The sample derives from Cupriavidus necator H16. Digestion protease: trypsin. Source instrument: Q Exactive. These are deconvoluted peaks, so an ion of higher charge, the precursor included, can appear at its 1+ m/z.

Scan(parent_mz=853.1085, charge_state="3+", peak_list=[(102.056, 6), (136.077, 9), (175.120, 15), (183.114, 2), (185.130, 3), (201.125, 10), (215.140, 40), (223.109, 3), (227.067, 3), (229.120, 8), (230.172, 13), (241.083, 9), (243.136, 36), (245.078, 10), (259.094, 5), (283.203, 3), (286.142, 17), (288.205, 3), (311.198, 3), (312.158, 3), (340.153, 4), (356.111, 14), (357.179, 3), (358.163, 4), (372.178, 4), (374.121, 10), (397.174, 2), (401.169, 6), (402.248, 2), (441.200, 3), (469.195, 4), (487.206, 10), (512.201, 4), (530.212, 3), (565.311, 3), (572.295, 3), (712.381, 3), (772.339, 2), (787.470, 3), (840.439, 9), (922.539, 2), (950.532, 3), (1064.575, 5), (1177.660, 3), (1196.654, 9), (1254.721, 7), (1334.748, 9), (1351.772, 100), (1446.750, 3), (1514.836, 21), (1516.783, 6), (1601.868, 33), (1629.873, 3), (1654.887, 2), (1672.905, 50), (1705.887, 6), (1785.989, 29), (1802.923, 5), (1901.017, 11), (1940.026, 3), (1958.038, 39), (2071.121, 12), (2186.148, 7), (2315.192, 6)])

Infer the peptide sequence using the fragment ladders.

Precursor m/z = 853.1085, charge = 3+, neutral mass = 2556.304 Da.

y ladder, read from the C-terminal end, beginning with water plus a proton (19.018):
y1 175.120: +156.102 = R
y2 288.205: +113.085 = L/I
y3 402.248: +114.043 = N
y4 565.311: +163.063 = Y
y5 712.381: +147.070 = F
y? 840.439: +128.058 = a gap consistent with Q, or A + G
y? 1254.721: +414.282 = a gap consistent with G + K(+229.16)
y? 1351.772: +97.051 = P
y? 1514.836: +163.064 = Y
y? 1601.868: +87.032 = S
y? 1672.905: +71.037 = A
y? 1785.989: +113.084 = L/I
y? 1901.017: +115.028 = D
y? 1958.038: +57.021 = G
y? 2071.121: +113.083 = L/I
y? 2186.148: +115.027 = D
y? 2315.192: +129.044 = E
Delta mass, final y ion to intact peptide (MH+): 242.12 = a gap consistent with E + L/I, or N + Q

b-ion series, N-terminus onward, starting at 1.007 (a proton):
b2 243.136: +242.129 = a gap consistent with E + L/I
b3 372.178: +129.042 = E
b4 487.206: +115.028 = D
b? 772.339: +285.133 = a gap consistent with E + R, or V + W

Partial sequence: [242.129 Da]EDLGDLASYP[414.282 Da][128.058 Da]FYNLR. Read L as L or I.

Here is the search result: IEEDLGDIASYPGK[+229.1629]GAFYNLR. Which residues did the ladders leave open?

IE accounts for the 242.129 gap (calc. 242.127).
GK[+229.1629] accounts for the 414.282 gap (calc. 414.279).
GA accounts for the 128.058 gap (calc. 128.059).
Peptide mass: 2556.306 Da (calculated).

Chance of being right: 99%
Ion assignments: Imm-E = 102.056 | Imm-Y = 136.077 | y1 = 175.120 | int. IA = 185.130 | int. DL-28 = 201.125 | a2 = 215.140 | int. ED-18 = 227.067 | int. DL = 229.120 | intact tag = 230.172 | int. EE-18 = 241.083 | b2 = 243.136 | int. ED = 245.078 | int. EE = 259.094 | int. DLG = 286.142 | y2 = 288.205 | int. EDL-18 = 340.153 | int. EED-18 = 356.111 | int. GDIA = 357.179 | int. EDL = 358.163 | b3 = 372.178 | int. EED = 374.121 | int. DLGD = 401.169 | y3 = 402.248 | b4-18 = 469.195 | b4 = 487.206 | y4 = 565.311 | y5 = 712.381 | b7 = 772.339 | int. PGK[+229.1629]GAF = 787.470 | y7 = 840.439 | y9 = 1254.721 | y10-17 = 1334.748 | y10 = 1351.772 | y11 = 1514.836 | y12 = 1601.868 | y13-18 = 1654.887 | y13 = 1672.905 | y14 = 1785.989 | y15 = 1901.017 | y16-18 = 1940.026 | y16 = 1958.038 | y17 = 2071.121 | y18 = 2186.148 | y19 = 2315.192